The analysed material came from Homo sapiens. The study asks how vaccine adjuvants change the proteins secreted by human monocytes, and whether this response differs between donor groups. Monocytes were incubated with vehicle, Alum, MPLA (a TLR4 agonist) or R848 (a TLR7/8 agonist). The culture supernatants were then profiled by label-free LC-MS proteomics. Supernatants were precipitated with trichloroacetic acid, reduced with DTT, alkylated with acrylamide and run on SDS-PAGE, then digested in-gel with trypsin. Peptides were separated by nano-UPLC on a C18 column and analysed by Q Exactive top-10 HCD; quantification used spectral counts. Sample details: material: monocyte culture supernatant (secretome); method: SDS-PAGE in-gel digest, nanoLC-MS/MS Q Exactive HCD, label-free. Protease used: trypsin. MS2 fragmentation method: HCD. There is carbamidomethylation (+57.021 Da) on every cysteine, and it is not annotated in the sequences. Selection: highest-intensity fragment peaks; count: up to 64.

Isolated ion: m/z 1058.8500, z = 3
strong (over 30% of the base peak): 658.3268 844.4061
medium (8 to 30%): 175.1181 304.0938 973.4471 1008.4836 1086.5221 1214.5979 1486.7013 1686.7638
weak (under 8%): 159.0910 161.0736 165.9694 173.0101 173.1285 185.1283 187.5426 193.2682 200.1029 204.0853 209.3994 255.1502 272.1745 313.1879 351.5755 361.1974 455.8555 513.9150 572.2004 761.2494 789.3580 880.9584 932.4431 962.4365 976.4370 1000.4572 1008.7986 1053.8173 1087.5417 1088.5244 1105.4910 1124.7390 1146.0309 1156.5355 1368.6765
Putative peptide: GMDLEETSVLTQALAQSGQQLEWPEAWR with an M+1 precursor
Confidence: 0.90
Could also be: none close
Formula: C138H213N37O47S; Explained intensity: 61%; Source protein: Thymidine phosphorylase (TYMP, P19971); Species: Homo sapiens; Measured neutral mass: 3173.528 Da (M+1 peak); Residues the ladder does not order: G1-D3, L4-Q16, S17-Q19, P24-A26
Fragment ions: 159.09 [immonium W] | 161.07 [a2] | 175.12 [y1] | 185.13 [internal AL] | 200.10 [internal QA] | 304.09 [b3] | 313.19 [internal QAL] | 361.20 [y2] | 658.33 [y5] | 844.41 [y6] | 973.45 [y7] | 1086.52 [y8] | 1214.60 [y9] | 1486.70 [y12]